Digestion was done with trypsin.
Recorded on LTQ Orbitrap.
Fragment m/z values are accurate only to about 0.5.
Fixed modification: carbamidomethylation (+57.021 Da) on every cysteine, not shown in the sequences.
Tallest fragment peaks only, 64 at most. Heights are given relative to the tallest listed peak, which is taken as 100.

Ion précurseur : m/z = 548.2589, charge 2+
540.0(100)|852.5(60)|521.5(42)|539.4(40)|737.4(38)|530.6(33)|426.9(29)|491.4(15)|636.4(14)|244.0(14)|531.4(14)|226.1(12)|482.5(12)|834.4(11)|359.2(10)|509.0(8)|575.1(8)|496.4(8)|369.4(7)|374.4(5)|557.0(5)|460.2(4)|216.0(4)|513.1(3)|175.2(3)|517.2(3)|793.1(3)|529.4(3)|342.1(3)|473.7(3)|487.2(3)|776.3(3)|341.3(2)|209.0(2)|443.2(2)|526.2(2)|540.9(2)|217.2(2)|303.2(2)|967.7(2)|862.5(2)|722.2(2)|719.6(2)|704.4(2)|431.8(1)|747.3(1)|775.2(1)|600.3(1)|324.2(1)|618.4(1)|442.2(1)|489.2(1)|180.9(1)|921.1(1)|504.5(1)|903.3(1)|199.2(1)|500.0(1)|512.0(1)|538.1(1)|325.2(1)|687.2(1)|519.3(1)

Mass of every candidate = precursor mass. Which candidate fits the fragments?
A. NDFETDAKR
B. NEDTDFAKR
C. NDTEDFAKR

B, peptide NEDTDFAKR.

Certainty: firm, 99%
Labelled peaks: 175.2 y1 | 374.4 y3 | 521.5 y4 | 636.4 y5 | 737.4 y6 | 369.4 y6++ | 852.5 y7 | 426.9 y7++ | 491.4 y8++ | 244.0 b2 | 359.2 b3 | 460.2 b4 | 575.1 b5 | 834.4 y7-H2O | 482.5 y8-H2O++ | 226.1 b2-H2O | 341.3 b3-H2O | 342.1 b3-NH3 | 443.2 b4-NH3 | 776.3 b7-NH3 | 216.0 a2 | 539.4 precursor-H2O++